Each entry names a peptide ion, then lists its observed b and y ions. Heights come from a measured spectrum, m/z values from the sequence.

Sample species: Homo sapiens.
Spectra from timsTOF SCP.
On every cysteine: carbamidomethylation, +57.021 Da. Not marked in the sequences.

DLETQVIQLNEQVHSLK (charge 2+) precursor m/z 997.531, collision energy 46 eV
358.161  0.90 (b3)
459.209  1.00 (b4)
484.288  0.53 (y4)
583.356  0.59 (y5)
587.267  0.93 (b5)
686.336  0.91 (b6)
711.415  0.59 (y6)
799.420  0.65 (b7)
840.457  0.70 (y7)
927.478  0.81 (b8)
954.500  0.18 (y8)
1040.562  0.64 (b9)
1067.584  0.73 (y9)
1195.643  0.38 (y10)
1283.648  0.53 (b11)
1308.727  0.56 (y11)

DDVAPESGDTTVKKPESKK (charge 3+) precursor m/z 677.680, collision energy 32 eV
231.061  0.33 (b2)
330.130  0.79 (b3)
358.719  0.32 (y6++)
401.167  0.33 (b4)
498.219  0.15 (b5)
588.335  0.46 (y5)
659.372  0.49 (y12++)
702.888  0.32 (y13++)
714.294  0.12 (b7)
767.410  0.31 (y14++)
815.936  1.00 (y15++)
844.525  0.19 (y7)
851.455  0.47 (y16++)
900.989  0.33 (y17++)
942.963  0.26 (b18++)
1044.641  0.03 (y9)

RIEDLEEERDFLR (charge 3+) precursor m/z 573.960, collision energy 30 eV
353.703  0.54 (y5++)
418.225  1.00 (y6++)
514.262  0.63 (b4)
547.267  0.53 (y8++)
550.298  0.73 (y4)
603.809  0.40 (y9++)
627.346  0.54 (b5)
643.305  0.21 (b10++)
661.323  0.56 (y10++)
716.839  0.45 (b11++)
725.844  0.63 (y11++)
756.389  0.51 (b6)
773.381  0.80 (b12++)
782.386  0.57 (y12++)
835.442  0.38 (y6)
1014.474  0.07 (b8)

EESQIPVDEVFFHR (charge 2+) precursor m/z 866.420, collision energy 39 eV
259.092  0.57 (b2)
312.178  0.47 (y2)
474.183  1.00 (b4)
587.267  0.85 (b5)
606.315  0.49 (y4)
684.320  0.51 (b6)
705.383  0.57 (y5)
783.388  0.24 (b7)
834.426  0.43 (y6)
949.453  0.35 (y7)
1145.574  0.53 (y9)

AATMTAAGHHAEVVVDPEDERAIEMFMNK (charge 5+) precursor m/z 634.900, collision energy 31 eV
539.265  0.48 (y4)
575.259  0.48 (b12++)
624.793  0.43 (b13++)
634.810  1.00 (y10++)
670.305  0.30 (y5)
692.323  0.64 (y11++)
781.375  0.45 (b16++)
805.371  0.25 (y13++)
862.885  0.48 (y14++)

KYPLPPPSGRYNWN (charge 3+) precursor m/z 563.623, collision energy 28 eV
300.181  0.50 (b5++)
319.140  0.79 (y2)
389.218  0.32 (b3)
397.234  0.60 (b7++)
497.230  0.63 (y8++)
502.302  0.79 (b4)
545.757  0.53 (y9++)
594.283  1.00 (y10++)
599.355  0.55 (b5)
685.864  0.56 (b12++)
696.408  0.38 (b6)
778.904  0.12 (b13++)
809.369  0.14 (y6)
896.401  0.47 (y7)
993.454  0.28 (y8)
1090.506  0.28 (y9)

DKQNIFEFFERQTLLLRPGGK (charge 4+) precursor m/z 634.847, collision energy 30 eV
372.188  1.00 (b3)
486.231  0.60 (b4)
599.315  0.74 (b5)
684.410  0.71 (y12++)
740.478  0.67 (y7)
746.383  0.56 (b6)
831.478  0.74 (y14++)
895.999  0.88 (y15++)
969.533  0.63 (y16++)